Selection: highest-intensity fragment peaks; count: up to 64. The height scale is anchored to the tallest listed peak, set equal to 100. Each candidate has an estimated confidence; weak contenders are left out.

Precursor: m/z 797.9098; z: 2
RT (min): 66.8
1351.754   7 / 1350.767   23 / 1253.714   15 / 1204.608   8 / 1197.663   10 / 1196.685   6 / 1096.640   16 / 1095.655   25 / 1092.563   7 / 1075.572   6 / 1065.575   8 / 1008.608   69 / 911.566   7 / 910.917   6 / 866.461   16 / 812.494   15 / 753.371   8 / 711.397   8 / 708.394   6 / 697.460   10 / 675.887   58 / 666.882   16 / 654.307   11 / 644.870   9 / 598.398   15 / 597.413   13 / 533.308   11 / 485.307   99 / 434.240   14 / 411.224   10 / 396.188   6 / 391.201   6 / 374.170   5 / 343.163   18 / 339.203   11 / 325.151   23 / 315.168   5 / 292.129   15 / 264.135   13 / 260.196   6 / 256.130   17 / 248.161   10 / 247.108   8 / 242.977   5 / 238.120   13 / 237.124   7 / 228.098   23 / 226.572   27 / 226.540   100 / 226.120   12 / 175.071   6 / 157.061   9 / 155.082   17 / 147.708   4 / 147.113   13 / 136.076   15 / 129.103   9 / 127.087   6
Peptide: QYVESQDLVVWTK (0.90)
Monoisotopic mass: 1593.8039 Da
Share of listed intensity explained: 12%
Bond coverage: 7 of 12
From protein: FAD/NAD(P)-binding domain-containing protein (DAEQUDRAFT_668652, A0A165QWY2)
Location: 228-240
Order not fixed by the main ion series: Q1-Y2, S5-V9
Matched peaks:
mz,ion
129.10,y1-H2O
136.08,Imm-Y
147.11,y1
248.16,y2
264.14,a2
292.13,b2
374.17,b3-NH3
391.20,b3
434.24,y3
533.31,y4
1075.57,y9
Likely interfering peptide: SSAPGTSPVDVLPQLK/2 at m/z 798.43, with b2 175.07, y2 260.20, b4 343.16, y4 485.31, y6 697.46, y7 812.49, y9 1008.61, y11 1196.69, y12 1253.71, y13 1350.77

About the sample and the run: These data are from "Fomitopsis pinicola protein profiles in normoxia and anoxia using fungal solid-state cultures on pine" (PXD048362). The material is from Fomitopsis pinicola. Protein digestion was performed with trypsin. Mass spectrometer: Orbitrap Exploris 480.